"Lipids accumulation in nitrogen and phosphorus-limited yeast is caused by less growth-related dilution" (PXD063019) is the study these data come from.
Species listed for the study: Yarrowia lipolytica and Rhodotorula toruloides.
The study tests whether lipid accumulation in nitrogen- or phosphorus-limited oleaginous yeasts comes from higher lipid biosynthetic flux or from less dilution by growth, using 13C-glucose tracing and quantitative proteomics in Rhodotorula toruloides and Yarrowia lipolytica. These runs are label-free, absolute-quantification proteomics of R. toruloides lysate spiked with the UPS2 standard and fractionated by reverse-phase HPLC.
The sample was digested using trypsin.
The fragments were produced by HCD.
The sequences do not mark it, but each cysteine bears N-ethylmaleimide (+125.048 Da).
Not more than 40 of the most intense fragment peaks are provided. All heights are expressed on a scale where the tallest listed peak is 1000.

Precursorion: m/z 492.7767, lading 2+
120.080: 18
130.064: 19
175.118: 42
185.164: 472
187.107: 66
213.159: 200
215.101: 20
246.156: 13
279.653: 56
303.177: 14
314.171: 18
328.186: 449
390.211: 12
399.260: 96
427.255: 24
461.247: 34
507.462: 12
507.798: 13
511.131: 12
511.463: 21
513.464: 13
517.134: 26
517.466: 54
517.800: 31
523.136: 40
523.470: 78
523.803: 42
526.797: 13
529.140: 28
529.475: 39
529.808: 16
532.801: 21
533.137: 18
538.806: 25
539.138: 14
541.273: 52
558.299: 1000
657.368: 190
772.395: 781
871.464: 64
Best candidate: LVDVPASQR, 99%
Modifications: none
Formula: C42H73N13O14
Calculated monoisotopic mass: 983.5400 Da
Bond coverage: 8 of 8
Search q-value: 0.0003
Neutral mass: 983.539 Da
Annotation:
mz,ion
175.118,y1
303.177,y2
390.211,y3
461.247,y4
558.299,y5
279.653,y5++
657.368,y6
772.395,y7
871.464,y8
213.159,b2
328.186,b3
427.255,b4
541.273,y5-NH3
185.164,a2
399.260,a4
187.107,int. VD-CO
215.101,int. VD
314.171,int. VDV